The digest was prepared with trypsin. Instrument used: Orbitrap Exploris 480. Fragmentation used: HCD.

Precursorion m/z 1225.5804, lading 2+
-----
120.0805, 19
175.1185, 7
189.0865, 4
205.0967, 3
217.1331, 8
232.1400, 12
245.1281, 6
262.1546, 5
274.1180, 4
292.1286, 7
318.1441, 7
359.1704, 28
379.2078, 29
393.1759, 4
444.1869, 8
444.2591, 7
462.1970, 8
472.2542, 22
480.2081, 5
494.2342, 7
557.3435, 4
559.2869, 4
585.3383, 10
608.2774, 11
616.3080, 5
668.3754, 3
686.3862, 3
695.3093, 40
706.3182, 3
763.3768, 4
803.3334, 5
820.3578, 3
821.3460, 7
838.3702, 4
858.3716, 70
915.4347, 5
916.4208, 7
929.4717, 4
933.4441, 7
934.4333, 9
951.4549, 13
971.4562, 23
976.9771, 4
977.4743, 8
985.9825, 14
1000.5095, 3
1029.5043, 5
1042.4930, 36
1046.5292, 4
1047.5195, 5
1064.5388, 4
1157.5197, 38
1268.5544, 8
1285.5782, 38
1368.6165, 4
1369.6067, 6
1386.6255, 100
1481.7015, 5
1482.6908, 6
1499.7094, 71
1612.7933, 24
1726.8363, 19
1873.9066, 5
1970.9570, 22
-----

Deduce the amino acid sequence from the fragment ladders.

The precursor is at m/z 1225.5804, its charge is 2+, and its neutral mass is 2449.146 Da.

y series, C-terminal end first, starting from the mass of water plus a proton (19.018):
y1 175.1185: +156.1007 = R
y2 232.1400: +57.0215 = G
y3 379.2078: +147.0678 = F
y4 494.2342: +115.0264 = D
y5 608.2774: +114.0432 = N
y6 695.3093: +87.0319 = S
y7 858.3716: +163.0623 = Y
y8 971.4562: +113.0846 = L/I
y9 1042.4930: +71.0368 = A
y10 1157.5197: +115.0267 = D
y11 1285.5782: +128.0585 = Q
y12 1386.6255: +101.0473 = T
y13 1499.7094: +113.0839 = L/I
y14 1612.7933: +113.0839 = L/I
y15 1726.8363: +114.0430 = N
y16 1873.9066: +147.0703 = F
y17 1970.9570: +97.0504 = P
Last y ion to whole peptide (MH+): 479.20 = an unread stretch

Series: b; read from: N-terminus; start: a proton (1.007):
b2 189.0865: +188.0792 = possibly G + M, or S + T
b4 393.1759: +204.0894 = possibly F + G
b5 480.2081: +87.0322 = S
b(n) 838.3702: +358.1621 = an unread stretch
b(n) 951.4549: +113.0847 = L/I
b(n) 1064.5388: +113.0839 = L/I

Putting the steps together: <gap 188.0792><gap 204.0894>SPFNLLTQDALYSNDFGR. This is not a full sequence. L = Leu or Ile.

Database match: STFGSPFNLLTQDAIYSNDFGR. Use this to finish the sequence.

188.0792: ST, 188.080 by calculation
204.0894: FG, 204.090 by calculation
The whole peptide comes to 2449.155 Da, against 2449.146 measured.

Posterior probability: 0.99
Fragment assignments:
- 175.1185: y1
- 232.1400: y2
- 379.2078: y3
- 494.2342: y4
- 608.2774: y5
- 695.3093: y6
- 858.3716: y7
- 971.4562: y8
- 1042.4930: y9
- 1157.5197: y10
- 1285.5782: y11
- 1386.6255: y12
- 1499.7094: y13
- 1612.7933: y14
- 1726.8363: y15
- 1873.9066: y16
- 1970.9570: y17
- 985.9825: y17++
- 1029.5043: y18++
- 189.0865: b2
- 393.1759: b4
- 480.2081: b5
- 838.3702: b8
- 951.4549: b9
- 1064.5388: b10
- 1268.5544: y11-NH3
- 1368.6165: y12-H2O
- 1369.6067: y12-NH3
- 1481.7015: y13-H2O
- 1482.6908: y13-NH3
- 976.9771: y17-H2O++
- 977.4743: y17-NH3++
- 318.1441: b3-H2O
- 462.1970: b5-H2O
- 706.3182: b7-H2O
- 820.3578: b8-H2O
- 821.3460: b8-NH3
- 933.4441: b9-H2O
- 934.4333: b9-NH3
- 1046.5292: b10-H2O
- 1047.5195: b10-NH3
- 205.0967: internal-FG
- 217.1331: internal-PF-CO
- 245.1281: internal-PF
- 274.1180: internal-FGS-H2O
- 292.1286: internal-FGS
- 359.1704: internal-PFN
- 472.2542: internal-PFNL
- 585.3383: internal-PFNLL
- 686.3862: internal-PFNLLT
- 120.0805: Imm-F